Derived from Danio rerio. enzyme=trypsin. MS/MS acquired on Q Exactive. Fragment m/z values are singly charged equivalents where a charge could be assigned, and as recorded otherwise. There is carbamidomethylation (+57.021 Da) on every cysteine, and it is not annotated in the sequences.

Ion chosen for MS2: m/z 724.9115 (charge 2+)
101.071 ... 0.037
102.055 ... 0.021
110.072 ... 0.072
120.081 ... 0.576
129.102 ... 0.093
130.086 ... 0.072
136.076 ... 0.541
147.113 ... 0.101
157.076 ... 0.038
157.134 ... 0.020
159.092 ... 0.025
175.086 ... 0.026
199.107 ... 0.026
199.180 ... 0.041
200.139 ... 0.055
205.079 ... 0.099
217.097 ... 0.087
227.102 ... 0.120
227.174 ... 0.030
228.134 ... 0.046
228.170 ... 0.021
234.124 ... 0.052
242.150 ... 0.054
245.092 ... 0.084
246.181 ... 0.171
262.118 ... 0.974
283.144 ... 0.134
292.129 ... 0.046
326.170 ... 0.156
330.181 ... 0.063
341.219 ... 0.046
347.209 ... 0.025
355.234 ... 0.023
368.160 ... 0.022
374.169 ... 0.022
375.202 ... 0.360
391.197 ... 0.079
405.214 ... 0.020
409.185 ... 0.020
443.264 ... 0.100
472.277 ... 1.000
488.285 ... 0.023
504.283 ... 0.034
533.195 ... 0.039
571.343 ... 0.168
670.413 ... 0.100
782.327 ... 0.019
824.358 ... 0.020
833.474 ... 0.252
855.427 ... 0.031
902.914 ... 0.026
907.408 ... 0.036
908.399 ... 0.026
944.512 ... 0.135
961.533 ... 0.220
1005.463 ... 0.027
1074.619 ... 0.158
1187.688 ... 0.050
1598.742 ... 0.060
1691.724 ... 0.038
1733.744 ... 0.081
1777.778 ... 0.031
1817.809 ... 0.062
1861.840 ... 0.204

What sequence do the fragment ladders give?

The 2+ precursor ion, m/z 724.9115, has neutral mass 1447.808 Da.

y ions in order from the C-terminus, measured from water plus a proton (19.018):
y1 147.113: +128.095 = K
y2 246.181: +99.068 = V
y4 472.277: +226.096 = tentatively E + P, order unknown
y5 571.343: +99.066 = V
y6 670.413: +99.070 = V
y7 833.474: +163.061 = Y
y8 961.533: +128.059 = Q
What is left from the last y ion to MH+: 487.28 = an unread stretch

b series | from N-terminus | start H+ (1.007):
b2 262.118: +261.111 = tentatively F + N, order unknown
b3 375.202: +113.084 = L/I
b4 488.285: +113.083 = L/I

These steps get as far as [261.111 Da]LLQYVV[226.096 Da]VK, leaving the gaps open. I and L are not distinguished.

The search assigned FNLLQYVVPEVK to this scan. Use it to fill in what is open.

Gap 261.111 -> FN (261.111)
Gap 226.096 -> PE (226.095)
Its calculated mass is 1447.808 Da, and the precursor gives 1447.808.

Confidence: almost certain, 99%
Matched peaks: 101.071 is imm(Q); 102.055 is imm(E); 120.081 is imm(F); 129.102 is y1-H2O; 130.086 is y1-NH3; 136.076 is imm(Y); 147.113 is y1; 199.107 is PE-CO internal; 199.180 is LL-CO internal; 200.139 is NL-CO internal; 227.102 is PE internal; 227.174 is LL internal; 228.134 is NL internal; 228.170 is y2-H2O; 234.124 is a2; 242.150 is LQ internal; 245.092 is b2-NH3; 246.181 is y2; 262.118 is b2; 292.129 is QY internal; 326.170 is VPE internal; 341.219 is NLL internal; 347.209 is a3; 355.234 is LLQ internal; 375.202 is b3; 391.197 is QYV internal; 405.214 is LQY internal; 472.277 is y4; 488.285 is b4; 504.283 is LQYV internal; 571.343 is y5; 670.413 is y6; 833.474 is y7; 944.512 is y8-NH3; 961.533 is y8